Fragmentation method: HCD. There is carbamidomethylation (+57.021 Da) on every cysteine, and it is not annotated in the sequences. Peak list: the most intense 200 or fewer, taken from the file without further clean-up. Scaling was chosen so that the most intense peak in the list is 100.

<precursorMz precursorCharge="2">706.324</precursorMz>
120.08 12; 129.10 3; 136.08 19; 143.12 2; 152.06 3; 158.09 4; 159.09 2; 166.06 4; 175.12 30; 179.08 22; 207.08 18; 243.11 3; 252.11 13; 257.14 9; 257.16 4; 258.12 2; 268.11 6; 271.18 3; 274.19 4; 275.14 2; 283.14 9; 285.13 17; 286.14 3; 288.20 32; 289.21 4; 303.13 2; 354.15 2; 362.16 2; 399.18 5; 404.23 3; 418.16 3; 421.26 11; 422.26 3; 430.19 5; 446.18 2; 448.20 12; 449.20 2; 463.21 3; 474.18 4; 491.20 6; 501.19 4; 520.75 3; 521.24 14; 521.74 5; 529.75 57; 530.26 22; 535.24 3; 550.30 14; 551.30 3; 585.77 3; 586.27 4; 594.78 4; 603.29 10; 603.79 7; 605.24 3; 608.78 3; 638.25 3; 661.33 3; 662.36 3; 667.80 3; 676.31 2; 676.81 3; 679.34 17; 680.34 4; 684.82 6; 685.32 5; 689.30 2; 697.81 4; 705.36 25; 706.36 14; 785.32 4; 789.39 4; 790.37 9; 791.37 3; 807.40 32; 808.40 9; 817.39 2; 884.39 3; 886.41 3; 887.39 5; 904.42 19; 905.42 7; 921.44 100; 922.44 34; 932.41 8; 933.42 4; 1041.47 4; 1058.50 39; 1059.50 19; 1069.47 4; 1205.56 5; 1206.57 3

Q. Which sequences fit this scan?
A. [Carbamyl]-YFHNQEEFVR
Certainty: confident, 99%
Alternatives: none found

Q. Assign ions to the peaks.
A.
immonium F: 120.08
immonium Y: 136.08
y1-NH3: 158.09
y1: 175.12
a1: 179.08
b1: 207.08
internal NQ: 243.11
internal HN: 252.11
internal FH-CO: 257.14
y2-NH3: 257.16
y2: 274.19
internal FH: 285.13
internal FH M+1: 286.14
b2: 354.15
internal FHN: 399.18
y3-NH3: 404.23
y3: 421.26
y3 M+1: 422.26
a3: 463.21
b3: 491.20
internal NQEE: 501.19
y8-H2O^2+: 520.75
y8-NH3^2+: 521.24
y8-NH3^2+ M+1: 521.74
y8^2+: 529.75
y8^2+ M+1: 530.26
y4: 550.30
y4 M+1: 551.30
y9-NH3^2+: 594.78
y9^2+: 603.29
y9^2+ M+1: 603.79
b4: 605.24
y5-H2O: 661.33
y5: 679.34
y5 M+1: 680.34
precursor-NH3^2+: 697.81
y6-H2O: 789.39
y6-NH3: 790.37
y6-NH3 M+1: 791.37
y6: 807.40
y6 M+1: 808.40
y7-NH3: 904.42
y7-NH3 M+1: 905.42
y7: 921.44
y7 M+1: 922.44
y8-NH3: 1041.47
y8: 1058.50
y8 M+1: 1059.50
y9: 1205.56
y9 M+1: 1206.57

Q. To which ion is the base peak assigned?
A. The ion y7 accounts for m/z 921.44: the last 7 residues (NQEEFVR), charge 1+.

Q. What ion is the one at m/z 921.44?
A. The peak at m/z 921.44 belongs to y7, i.e. the last 7 residues (NQEEFVR), charge 1+.